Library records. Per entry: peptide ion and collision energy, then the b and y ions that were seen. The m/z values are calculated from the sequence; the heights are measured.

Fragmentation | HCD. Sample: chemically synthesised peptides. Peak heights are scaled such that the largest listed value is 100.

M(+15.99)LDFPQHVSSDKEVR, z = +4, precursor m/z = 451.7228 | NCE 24
175.119 [4.0%] "y1"
261.127 [12.0%] "b2"
266.166 [12.0%] "y4^2"
274.187 [16.0%] "y2"
352.853 [12.0%] "y9^3"
376.154 [8.0%] "b3"
403.230 [20.0%] "y3"
410.712 [20.0%] "y7^2"
427.890 [100.0%] "y11^3"
460.246 [24.0%] "y8^2"
476.913 [44.0%] "y12^3"
515.255 [48.0%] "y13^3"
523.222 [8.0%] "b4"
528.775 [52.0%] "y9^2"
552.950 [16.0%] "y14^3"
592.805 [4.0%] "y10^2"
641.331 [76.0%] "y11^2"
714.865 [8.0%] "y12^2"
772.379 [4.0%] "y13^2"
820.416 [8.0%] "y7"

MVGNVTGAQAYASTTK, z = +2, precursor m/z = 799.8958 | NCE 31
147.113 [3.0%] "y1"
231.116 [33.0%] "b2"
248.160 [6.0%] "y2"
288.138 [10.0%] "b3"
349.208 [7.0%] "y3"
402.181 [30.0%] "b4"
436.240 [20.0%] "y4"
501.249 [21.0%] "b5"
507.277 [23.0%] "y5"
549.775 [2.0%] "y11^2"
599.309 [2.0%] "y12^2"
602.297 [4.0%] "b6"
659.318 [1.0%] "b7"
670.341 [24.0%] "y6"
730.355 [1.0%] "b8"
741.378 [23.0%] "y7"
858.414 [1.0%] "b9"
869.436 [18.0%] "y8"
929.451 [1.0%] "b10"
940.473 [13.0%] "y9"
997.495 [62.0%] "y10"
1098.543 [100.0%] "y11"
1197.611 [14.0%] "y12"
1311.654 [4.0%] "y13"
1351.631 [5.0%] "b14"
1368.675 [21.0%] "y14"

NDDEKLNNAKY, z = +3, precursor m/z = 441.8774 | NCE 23
182.081 [14.0%] "y1"
230.077 [24.0%] "b2"
248.132 [2.0%] "y4^2"
305.153 [5.0%] "y5^2"
310.176 [12.0%] "y2"
345.104 [3.0%] "b3"
361.695 [2.0%] "y6^2"
381.213 [12.0%] "y3"
415.188 [2.0%] "b7^2"
425.743 [14.0%] "y7^2"
474.147 [2.0%] "b4"
490.264 [38.0%] "y8^2"
495.256 [22.0%] "y4"
547.777 [100.0%] "y9^2"
605.291 [92.0%] "y10^2"
609.299 [12.0%] "y5"
722.383 [9.0%] "y6"

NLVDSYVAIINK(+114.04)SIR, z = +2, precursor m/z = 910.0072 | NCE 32
175.119 [7.0%] "y1"
228.134 [38.0%] "b2"
288.203 [2.0%] "y2"
327.203 [26.0%] "b3"
375.235 [6.0%] "y3"
442.230 [7.0%] "b4"
529.262 [6.0%] "b5"
617.373 [6.0%] "y4"
692.325 [8.0%] "b6"
731.416 [25.0%] "y5"
791.393 [3.0%] "b7"
844.500 [46.0%] "y6"
862.430 [6.0%] "b8"
957.584 [40.0%] "y7"
1028.621 [100.0%] "y8"
1127.690 [67.0%] "y9"
1290.753 [23.0%] "y10"
1377.785 [24.0%] "y11"
1492.812 [51.0%] "y12"
1591.880 [15.0%] "y13"